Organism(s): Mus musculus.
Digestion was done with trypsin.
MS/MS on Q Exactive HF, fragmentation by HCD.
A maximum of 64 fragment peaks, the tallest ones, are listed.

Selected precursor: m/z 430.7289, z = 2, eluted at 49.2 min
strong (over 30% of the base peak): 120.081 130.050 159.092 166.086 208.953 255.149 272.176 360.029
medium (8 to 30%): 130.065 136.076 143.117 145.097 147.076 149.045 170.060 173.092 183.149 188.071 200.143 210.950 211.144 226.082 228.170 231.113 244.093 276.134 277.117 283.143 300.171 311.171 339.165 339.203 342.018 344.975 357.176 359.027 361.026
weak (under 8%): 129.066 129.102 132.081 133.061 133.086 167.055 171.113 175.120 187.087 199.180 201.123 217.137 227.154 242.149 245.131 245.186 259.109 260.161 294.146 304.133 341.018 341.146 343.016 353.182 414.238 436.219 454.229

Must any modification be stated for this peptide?
No, none to report.

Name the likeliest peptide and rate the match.
ENIPLQF
Estimated probability: 95%

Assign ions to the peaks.
- immonium F, 120.081
- y1, 166.086
- b2-H2O, 226.082
- b2, 244.093
- y2-H2O, 276.134
- y2-NH3, 277.117
- y2, 294.146
- b3-H2O, 339.165
- PLQ internal, 339.203
- b3, 357.176
- b4-H2O, 436.219
- b4, 454.229

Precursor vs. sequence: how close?
Calc. m/z 430.7293, error -0.8 ppm.

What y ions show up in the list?
y1 and y2.

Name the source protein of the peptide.
Carboxylesterase 1D (Ces1d, Q8VCT4), residues 106 to 112.

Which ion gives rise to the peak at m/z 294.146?
m/z 294.146: y2, the last 2 residues (QF), charge 1+.